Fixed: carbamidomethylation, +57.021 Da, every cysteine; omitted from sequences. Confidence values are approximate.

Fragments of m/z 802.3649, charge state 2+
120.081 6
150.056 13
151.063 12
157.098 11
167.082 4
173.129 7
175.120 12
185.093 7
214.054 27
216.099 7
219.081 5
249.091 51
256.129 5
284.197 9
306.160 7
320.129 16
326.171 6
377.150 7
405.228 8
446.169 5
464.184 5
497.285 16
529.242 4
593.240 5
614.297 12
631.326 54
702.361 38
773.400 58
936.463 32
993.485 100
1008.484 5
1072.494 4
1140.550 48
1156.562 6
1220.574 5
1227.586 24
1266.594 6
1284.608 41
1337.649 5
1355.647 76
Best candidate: TM[Oxidation]AGSFGYAAPEVMR (99%)
Elemental formula: C69H106N18O22S2
Monoisotopic mass: 1602.7170 Da
Bonds covered: 12 of 14
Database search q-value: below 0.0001
Observed mass: 1602.715 Da
Peak identities:
| m/z | ion |
|---|---|
| 120.081 | immonium F |
| 175.120 | y1 |
| 185.093 | b2-CH4SO |
| 216.099 | internal AGS |
| 219.081 | internal M[Oxidation]A |
| 249.091 | b2 |
| 256.129 | b3-CH4SO |
| 306.160 | y2 |
| 320.129 | b3 |
| 326.171 | internal PEV |
| 377.150 | b4 |
| 405.228 | y3 |
| 446.169 | b5-H2O |
| 464.184 | b5 |
| 593.240 | b6-H2O |
| 614.297 | y11++ |
| 631.326 | y5 |
| 702.361 | y6 |
| 773.400 | y7 |
| 936.463 | y8 |
| 993.485 | y9 |
| 1140.550 | y10 |
| 1227.586 | y11 |
| 1266.594 | y12-H2O |
| 1284.608 | y12 |
| 1355.647 | y13 |

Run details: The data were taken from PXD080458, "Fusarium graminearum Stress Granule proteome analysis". Derived from Fusarium graminearum. Sample conditions: extract: stress granule-enriched fraction. Proteolytic enzyme: trypsin. Measured on Q Exactive.